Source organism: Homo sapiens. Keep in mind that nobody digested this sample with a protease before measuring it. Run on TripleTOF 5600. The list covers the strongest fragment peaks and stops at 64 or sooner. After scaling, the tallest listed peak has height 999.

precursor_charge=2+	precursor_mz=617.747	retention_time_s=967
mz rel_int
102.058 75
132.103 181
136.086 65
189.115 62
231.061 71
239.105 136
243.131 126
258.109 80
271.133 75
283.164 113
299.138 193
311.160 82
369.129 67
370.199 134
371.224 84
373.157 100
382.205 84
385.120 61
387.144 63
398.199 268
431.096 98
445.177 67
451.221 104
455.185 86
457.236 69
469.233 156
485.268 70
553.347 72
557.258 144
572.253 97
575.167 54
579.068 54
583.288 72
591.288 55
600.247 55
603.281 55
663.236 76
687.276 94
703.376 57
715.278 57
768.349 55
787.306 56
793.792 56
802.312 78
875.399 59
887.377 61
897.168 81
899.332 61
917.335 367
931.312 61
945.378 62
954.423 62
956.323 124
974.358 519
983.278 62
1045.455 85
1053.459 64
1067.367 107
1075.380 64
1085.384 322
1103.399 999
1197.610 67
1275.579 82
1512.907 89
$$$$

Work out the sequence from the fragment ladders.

Taking the precursor at m/z 617.747 with its charge of 2+, we get a neutral mass of 1233.479 Da.

We read the b series from the N-terminus, starting from a proton (1.007):
b(n) 299.138: +298.131 = a gap, left open
b(n) 398.199: +99.061 = V
b(n) 469.233: +71.034 = A
b(n) 572.253: +103.020 = C
b(n) 687.276: +115.023 = D
b(n) 802.312: +115.036 = D
b(n) 917.335: +115.023 = D
b(n) 974.358: +57.023 = G
b(n) 1103.399: +129.041 = E
From the last b ion to the whole peptide (MH+, less water): 113.08 = L/I

What the steps support is [298.131 Da]VACDDDGEL; they leave the rest open. L stands for leucine or isoleucine, which have the same mass.

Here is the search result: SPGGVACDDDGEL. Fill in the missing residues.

The gap of 298.131 is SPGG, calculated 298.128.
Its calculated mass is 1233.482 Da, and the precursor gives 1233.479.

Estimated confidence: secure, 98%
Labelled peaks: 132.103 = y1 +L, 663.236 = y6, 299.138 = b4, 398.199 = b5 +V, 469.233 = b6 +A, 572.253 = b7 +C, 687.276 = b8 +D, 802.312 = b9 +D, 917.335 = b10 +D, 974.358 = b11 +G, 1103.399 = b12 +E, 243.131 = y2-H2O, 451.221 = b6-H2O, 899.332 = b10-H2O, 956.323 = b11-H2O, 1085.384 = b12-H2O, 231.061 = int(DD), 382.205 = int(PGGVA), 102.058 = imm(E)